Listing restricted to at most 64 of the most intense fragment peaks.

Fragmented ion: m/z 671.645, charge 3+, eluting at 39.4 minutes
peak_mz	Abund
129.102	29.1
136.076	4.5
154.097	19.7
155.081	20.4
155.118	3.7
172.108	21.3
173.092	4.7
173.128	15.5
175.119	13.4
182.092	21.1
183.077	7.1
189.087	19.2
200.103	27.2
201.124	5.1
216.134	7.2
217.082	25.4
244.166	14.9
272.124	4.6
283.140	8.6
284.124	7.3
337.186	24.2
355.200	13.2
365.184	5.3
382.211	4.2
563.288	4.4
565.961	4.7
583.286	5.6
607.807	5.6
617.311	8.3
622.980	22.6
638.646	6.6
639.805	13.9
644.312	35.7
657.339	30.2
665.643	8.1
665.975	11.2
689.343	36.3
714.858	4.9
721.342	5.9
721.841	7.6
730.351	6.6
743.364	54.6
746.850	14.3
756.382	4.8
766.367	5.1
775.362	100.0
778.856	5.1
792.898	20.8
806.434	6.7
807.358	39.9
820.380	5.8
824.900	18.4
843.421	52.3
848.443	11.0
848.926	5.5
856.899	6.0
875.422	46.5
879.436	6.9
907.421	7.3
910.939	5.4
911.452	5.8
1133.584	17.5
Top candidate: QATVGDVNTSRPGM[Oxidation]FNM[Oxidation]R (fairly high)
Mods: oxidation on M14 and oxidation on M17
Elemental formula: C81H133N27O29S2
Theoretical neutral mass: 2011.9204 Da
Explained intensity: 43%
Bond coverage: 6 of 17
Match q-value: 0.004
Taxon: Solanum lycopersicum
Observed mass: 2011.913 Da
Stretches of unproven order: Q1-A2, V7-M17
Labelled peaks:
175.119  y1
721.342  y12²⁺
778.856  y13²⁺
807.358  y14²⁺
856.899  y15²⁺
907.421  y16²⁺
200.103  b2
820.380  y7-CH4SO
689.343  y12-CH4SO²⁺
746.850  y13-CH4SO²⁺
775.362  y14-CH4SO²⁺
824.900  y15-CH4SO²⁺
875.422  y16-CH4SO²⁺
182.092  b2-H2O
183.077  b2-NH3
283.140  b3-H2O
284.124  b3-NH3
382.211  b4-H2O
172.108  a2
665.643  precursor-H2O³⁺
665.975  precursor-NH3³⁺
721.841  y12²⁺ M+1

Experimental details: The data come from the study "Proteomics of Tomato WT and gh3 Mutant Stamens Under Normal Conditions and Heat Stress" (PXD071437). Sample from Solanum lycopersicum. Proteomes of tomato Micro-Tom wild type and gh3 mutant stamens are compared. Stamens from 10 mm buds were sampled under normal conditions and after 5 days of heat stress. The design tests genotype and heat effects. For digestion, trypsin was used. Mass spectrometer: Q Exactive.